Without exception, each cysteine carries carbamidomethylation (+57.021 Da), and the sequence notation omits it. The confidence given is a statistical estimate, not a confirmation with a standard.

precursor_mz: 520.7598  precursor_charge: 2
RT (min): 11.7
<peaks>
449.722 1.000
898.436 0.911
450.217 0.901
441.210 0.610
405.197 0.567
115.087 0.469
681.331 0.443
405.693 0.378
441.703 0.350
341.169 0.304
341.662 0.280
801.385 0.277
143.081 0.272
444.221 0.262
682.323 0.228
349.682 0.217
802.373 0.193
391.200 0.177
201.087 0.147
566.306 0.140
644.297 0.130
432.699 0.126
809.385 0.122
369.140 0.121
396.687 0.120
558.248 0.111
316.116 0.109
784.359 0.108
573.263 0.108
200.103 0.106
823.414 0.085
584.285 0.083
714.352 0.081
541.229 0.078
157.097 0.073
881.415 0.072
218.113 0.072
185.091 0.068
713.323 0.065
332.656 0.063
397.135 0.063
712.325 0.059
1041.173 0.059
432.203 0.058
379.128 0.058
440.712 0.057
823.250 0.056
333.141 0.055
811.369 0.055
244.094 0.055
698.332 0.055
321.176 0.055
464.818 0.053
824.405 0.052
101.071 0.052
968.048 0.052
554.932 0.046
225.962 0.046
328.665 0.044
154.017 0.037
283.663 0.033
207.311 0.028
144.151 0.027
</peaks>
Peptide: AAPSRPQDQA
Confidence in the match: secure
Molecular formula: C42H69N15O16
Calculated monoisotopic mass: 1039.5047 Da
Precursor mass error: +0.4 ppm
Bonds covered: 6 of 9
Residues the ladder does not order: P6-Q7, Q9-A10
Peak annotations: y8++ 449.722; y8+ 898.436; y8-NH3++ 441.210; a2+ 115.087; int PSRPQD 681.331; y7+ 801.385; b2+ 143.081; y2-NH3+ 201.087; int PSRPQ 566.306; y5+ 558.248; y3-NH3+ 316.116; y7-NH3+ 784.359; y2-H2O+ 200.103; y6+ 714.352; y5-NH3+ 541.229; int PS-CO 157.097; y8-NH3+ 881.415; y2+ 218.113; int PS 185.091; y8-H2O++ 440.712; y3+ 333.141; int QD 244.094; imm. Q 101.071

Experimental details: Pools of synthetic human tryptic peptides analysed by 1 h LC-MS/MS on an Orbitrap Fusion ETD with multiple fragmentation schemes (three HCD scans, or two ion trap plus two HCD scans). The sample: run type: standard. Precursor fragmentation: HCD. Material: synthetic peptides.